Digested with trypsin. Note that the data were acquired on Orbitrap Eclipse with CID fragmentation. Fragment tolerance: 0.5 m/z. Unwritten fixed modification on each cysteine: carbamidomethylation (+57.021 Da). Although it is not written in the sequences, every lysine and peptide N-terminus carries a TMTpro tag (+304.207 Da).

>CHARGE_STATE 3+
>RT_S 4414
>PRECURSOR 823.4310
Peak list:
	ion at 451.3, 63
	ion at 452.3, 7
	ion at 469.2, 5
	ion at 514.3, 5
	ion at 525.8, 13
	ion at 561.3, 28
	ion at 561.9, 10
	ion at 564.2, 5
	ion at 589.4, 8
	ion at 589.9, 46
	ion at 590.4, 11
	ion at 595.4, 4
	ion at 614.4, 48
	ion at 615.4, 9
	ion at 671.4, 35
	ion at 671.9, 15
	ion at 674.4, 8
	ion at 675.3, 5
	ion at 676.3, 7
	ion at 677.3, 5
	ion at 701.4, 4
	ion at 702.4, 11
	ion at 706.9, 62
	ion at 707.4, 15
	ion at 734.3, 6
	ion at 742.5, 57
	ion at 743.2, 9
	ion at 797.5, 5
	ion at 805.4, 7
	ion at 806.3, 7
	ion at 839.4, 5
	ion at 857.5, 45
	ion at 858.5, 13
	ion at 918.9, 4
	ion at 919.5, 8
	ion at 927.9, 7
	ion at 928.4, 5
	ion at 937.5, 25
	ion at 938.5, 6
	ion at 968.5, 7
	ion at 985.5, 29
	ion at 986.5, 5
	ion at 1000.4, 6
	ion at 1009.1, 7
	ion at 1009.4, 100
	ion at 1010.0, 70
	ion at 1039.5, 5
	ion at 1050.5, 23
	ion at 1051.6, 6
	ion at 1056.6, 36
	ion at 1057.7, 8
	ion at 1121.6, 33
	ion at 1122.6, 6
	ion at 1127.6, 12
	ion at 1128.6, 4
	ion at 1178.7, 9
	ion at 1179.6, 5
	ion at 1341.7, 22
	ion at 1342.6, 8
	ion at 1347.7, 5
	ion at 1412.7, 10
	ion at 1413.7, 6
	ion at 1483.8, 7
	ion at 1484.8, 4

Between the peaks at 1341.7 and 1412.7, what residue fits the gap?
The match is alanine (A): gap 71.0, residue mass 71.0.

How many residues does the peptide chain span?
17 residues in total.

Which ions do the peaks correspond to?
ion	m/z
y1 +K	451.3
y2 +Y	614.4
y4 +DQ	857.5
y5 +Q	985.5
y6 +A	1056.6
y7 +A	1127.6
y9 +GY	1347.7
y9^2	674.4
b6	937.5
b7 +L	1050.5
b7^2	525.8
b8 +A	1121.6
b8^2	561.3
b9 +G	1178.7
b9^2	589.9
b10 +Y	1341.7
b10^2	671.4
b11 +A	1412.7
b11^2	706.9
b12 +A	1483.8
b15^2 +QDQ	927.9
b16^2 +Y	1009.4
y4-18	839.4
y5-17	968.5
y6-17	1039.5
b13-18^2	797.5
y3 or b12^2	742.5
y1+i	452.3
y2+i	615.4
y4+i	858.5
b6+i	938.5
y5+i	986.5
b7+i	1051.6
y6+i	1057.7
b8+i	1122.6
y7+i	1128.6
b9+i	1179.6
b10+i	1342.6
b11+i	1413.7
b12+i	1484.8

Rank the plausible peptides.
TTDDSILAGYAAQDQYK (prob. 99%)

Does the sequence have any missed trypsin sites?
None.